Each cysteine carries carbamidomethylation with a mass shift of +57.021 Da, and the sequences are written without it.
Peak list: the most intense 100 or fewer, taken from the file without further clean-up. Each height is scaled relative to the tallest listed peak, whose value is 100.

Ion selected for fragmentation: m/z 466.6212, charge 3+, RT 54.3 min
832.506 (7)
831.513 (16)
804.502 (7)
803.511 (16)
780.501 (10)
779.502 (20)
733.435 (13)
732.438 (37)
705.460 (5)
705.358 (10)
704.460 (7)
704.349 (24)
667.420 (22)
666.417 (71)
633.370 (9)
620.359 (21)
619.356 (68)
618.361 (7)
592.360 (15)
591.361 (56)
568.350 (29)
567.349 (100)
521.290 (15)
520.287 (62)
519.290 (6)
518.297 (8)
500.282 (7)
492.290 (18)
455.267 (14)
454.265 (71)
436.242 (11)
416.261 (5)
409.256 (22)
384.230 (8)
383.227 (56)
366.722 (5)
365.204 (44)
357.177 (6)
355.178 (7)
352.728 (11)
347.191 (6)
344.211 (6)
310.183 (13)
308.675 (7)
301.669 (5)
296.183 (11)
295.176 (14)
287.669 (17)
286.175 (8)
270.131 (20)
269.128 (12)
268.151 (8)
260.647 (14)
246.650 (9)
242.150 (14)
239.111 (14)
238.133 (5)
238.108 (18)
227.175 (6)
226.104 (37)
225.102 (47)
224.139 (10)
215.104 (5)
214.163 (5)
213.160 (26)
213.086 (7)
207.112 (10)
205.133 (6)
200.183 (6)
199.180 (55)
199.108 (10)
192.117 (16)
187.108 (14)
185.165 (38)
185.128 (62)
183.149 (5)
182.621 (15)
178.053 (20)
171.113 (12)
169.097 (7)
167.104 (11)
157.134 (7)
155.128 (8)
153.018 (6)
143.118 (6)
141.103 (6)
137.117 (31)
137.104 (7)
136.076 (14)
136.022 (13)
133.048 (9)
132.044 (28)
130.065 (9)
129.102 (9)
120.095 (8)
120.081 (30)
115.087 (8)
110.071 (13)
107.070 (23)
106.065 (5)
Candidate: GR(+10.01)APQVLVLAPTR(+10.01)
ID confidence: 99%
Next best: none
Mods: a heavy SILAC label on R2 and a heavy SILAC label on R13; Formula: C49[13C]12H108N12[15N]8O16; Calculated mass: 1396.8418 Da; Matched intensity: 55%; Cleavages seen: 10 of 12; Precursor neutral mass: 1396.842 Da
Annotation:
* 141.103 = AP-CO internal
* 169.097 = AP internal
* 171.113 = PT-CO internal
* 185.128 = y1
* 185.165 = VL-CO internal
* 192.117 = y3++
* 199.108 = PT internal
* 207.112 = b2-NH3
* 213.160 = VL internal
* 214.163 = VL internal iso1
* 224.139 = b2
* 260.647 = b5++
* 286.175 = y2
* 295.176 = b3
* 301.669 = b6-NH3++
* 310.183 = b6++
* 366.722 = b7++
* 383.227 = y3
* 384.230 = y3 iso1
* 416.261 = b8++
* 454.265 = y4
* 455.267 = y4 iso1
* 492.290 = a5
* 520.287 = b5
* 521.290 = b5 iso1
* 567.349 = y5
* 568.350 = y5 iso1
* 591.361 = a6
* 592.360 = a6 iso1
* 619.356 = b6
* 620.359 = b6 iso1
* 666.417 = y6
* 667.420 = y6 iso1
* 732.438 = b7
* 733.435 = b7 iso1
* 779.502 = y7
* 780.501 = y7 iso1
* 803.511 = a8
* 831.513 = b8

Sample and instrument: The biological source of the sample is Homo sapiens. Sample details: strain: HEK293; material: cells; extract: streptavidin pulldown; silac mix: light naive cells vs heavy SBP-tagged eIF4A1-expressing cells. Proteolytic enzyme: trypsin. The experiment used Q Exactive as its mass spectrometer.